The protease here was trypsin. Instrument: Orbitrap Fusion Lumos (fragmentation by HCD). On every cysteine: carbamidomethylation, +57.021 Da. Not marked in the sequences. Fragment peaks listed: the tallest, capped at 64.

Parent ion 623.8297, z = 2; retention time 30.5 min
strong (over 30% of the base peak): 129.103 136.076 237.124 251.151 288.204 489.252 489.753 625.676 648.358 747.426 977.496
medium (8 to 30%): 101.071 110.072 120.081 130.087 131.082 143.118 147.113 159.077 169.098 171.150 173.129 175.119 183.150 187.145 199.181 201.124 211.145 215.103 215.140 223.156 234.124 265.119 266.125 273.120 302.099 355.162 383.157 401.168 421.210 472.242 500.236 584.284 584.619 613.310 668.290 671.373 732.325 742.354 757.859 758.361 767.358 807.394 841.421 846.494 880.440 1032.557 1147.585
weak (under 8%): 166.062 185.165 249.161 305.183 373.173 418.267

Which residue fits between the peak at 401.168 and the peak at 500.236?
Here the gap is 99.068, a match for valine (V) with its residue mass of 99.068.

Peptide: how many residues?
The peptide is 12 residues long.

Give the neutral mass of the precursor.
1245.645 Da, obtained as 2 × (m/z − 1.00728).

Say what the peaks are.
747.426: y(7)
129.103: y(1)-H2O
648.358: y(6)
846.494: y(8)
147.113: y(1)
401.168: b(4)
1147.585: y(11)
383.157: b(4)-H2O
130.087: y(1)-NH3
500.236: b(5)
472.242: a(5)
215.103: b(2)
1032.557: y(10)
418.267: y(4)
305.183: y(3)
373.173: a(4)

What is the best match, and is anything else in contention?
VN[Deamidated]GEVVTELGTK
Reliability: confident, 99%

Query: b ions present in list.
b2, b4 and b5.

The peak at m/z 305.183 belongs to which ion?
The peak at m/z 305.183 is assigned to y(3), which represents the last 3 residues (GTK), charge 1+.

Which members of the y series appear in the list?
y1, y3, y4, y6, y7, y8, y10 and y11.

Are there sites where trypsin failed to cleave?
It has none.